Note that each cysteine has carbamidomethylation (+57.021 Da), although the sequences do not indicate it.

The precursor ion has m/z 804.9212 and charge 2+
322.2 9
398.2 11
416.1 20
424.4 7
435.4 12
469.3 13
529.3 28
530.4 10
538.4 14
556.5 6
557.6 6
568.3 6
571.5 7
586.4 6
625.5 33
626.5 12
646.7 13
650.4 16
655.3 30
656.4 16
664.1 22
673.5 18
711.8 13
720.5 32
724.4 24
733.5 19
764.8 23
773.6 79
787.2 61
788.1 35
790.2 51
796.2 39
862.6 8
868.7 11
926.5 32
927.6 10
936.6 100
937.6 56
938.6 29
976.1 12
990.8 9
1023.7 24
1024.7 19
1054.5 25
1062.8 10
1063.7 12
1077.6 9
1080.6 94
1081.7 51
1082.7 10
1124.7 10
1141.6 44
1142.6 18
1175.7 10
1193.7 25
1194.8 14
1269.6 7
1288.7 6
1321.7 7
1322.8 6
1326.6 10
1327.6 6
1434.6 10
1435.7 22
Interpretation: (+26.02)-SSSQLGSPDVSHLIR (tentative, 50%); else other (tentative, 50%)
Precursor neutral mass: 1607.828 Da
Labelled peaks: 398.2 -> b4-H2O, 416.1 -> b4, 529.3 -> b5, 530.4 -> b5 M+1, 538.4 -> y4, 568.3 -> b6-H2O, 586.4 -> b6, 625.5 -> y5, 626.5 -> y5 M+1, 655.3 -> b7-H2O, 673.5 -> b7, 724.4 -> y6, 796.2 -> precursor-H2O++, 936.6 -> y8, 937.6 -> y8 M+1, 1023.7 -> y9, 1024.7 -> y9 M+1, 1054.5 -> b11-NH3, 1080.6 -> y10, 1081.7 -> y10 M+1, 1175.7 -> y11-H2O, 1193.7 -> y11, 1194.8 -> y11 M+1

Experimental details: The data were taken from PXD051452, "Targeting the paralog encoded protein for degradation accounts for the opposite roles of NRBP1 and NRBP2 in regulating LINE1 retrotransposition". Taxonomy: Homo sapiens. CHAPS lysis, anti-NRBP1/2 or IgG immunoprecipitation on Protein G Dynabeads, 4–12% Bis-Tris gel, in-gel trypsin digestion; nanoLC C18 on LTQ Orbitrap XL (TOP5) or Orbitrap Elite (TOP25), data-dependent acquisition. Conditions of this sample: strain: MCF-7; material: cells; extract: immunoprecipitate, in-gel trypsin digest. Proteins were cut into peptides with trypsin. Fragment masses are of low resolution, good to about 0.5 m/z.